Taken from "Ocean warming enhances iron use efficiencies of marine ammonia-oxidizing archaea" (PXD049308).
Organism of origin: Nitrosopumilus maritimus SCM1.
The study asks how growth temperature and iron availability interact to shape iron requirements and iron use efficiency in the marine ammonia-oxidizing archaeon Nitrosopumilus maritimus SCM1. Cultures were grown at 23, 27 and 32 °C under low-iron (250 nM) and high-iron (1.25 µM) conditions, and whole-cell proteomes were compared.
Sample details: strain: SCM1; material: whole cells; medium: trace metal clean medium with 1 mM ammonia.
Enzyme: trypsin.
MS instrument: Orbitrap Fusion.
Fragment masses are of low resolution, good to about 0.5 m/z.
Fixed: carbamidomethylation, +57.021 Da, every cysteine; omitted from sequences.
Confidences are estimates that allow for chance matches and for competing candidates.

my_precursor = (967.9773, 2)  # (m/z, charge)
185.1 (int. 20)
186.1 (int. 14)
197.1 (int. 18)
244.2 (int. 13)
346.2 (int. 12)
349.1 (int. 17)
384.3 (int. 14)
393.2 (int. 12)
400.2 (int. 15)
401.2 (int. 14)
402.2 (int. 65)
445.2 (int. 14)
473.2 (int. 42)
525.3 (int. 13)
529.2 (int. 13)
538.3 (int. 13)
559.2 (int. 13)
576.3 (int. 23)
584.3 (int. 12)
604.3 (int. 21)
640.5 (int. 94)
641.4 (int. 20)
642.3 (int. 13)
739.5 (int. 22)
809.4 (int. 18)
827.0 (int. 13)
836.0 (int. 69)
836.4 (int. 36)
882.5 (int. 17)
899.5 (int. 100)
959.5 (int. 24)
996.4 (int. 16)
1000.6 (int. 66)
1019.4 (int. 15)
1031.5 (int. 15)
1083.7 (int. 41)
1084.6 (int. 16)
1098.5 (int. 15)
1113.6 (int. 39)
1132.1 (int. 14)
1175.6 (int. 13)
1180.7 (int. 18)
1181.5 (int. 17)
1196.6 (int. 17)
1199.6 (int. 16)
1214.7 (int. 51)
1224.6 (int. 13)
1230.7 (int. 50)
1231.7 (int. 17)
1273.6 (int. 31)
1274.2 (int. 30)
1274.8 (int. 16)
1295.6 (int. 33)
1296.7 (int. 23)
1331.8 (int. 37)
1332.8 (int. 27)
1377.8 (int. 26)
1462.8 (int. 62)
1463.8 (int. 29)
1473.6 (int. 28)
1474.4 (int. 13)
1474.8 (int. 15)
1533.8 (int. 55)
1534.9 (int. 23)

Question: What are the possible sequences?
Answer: TYHAMTFSEQVPGPTLR
Probability correct: 99%

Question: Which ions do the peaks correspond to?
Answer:
640.5: y(6)
836.0: y(15)++
402.2: b(3)
1462.8: y(13)
1533.8: y(14)
1230.7: y(11)
473.2: b(4)
1083.7: y(10)
1331.8: y(12)
1295.6: b(11)
1463.8: y(13) iso1
1332.8: y(12) iso1
1534.9: y(14) iso1
576.3: a(5)
1296.7: b(11) iso1
739.5: y(7)
604.3: b(5)
641.4: y(6) iso1
1231.7: y(11) iso1
1196.6: b(10)
1084.6: y(10) iso1
445.2: a(4)
384.3: b(3)-H2O
525.3: y(5)-H2O

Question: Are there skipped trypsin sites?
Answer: No site was missed.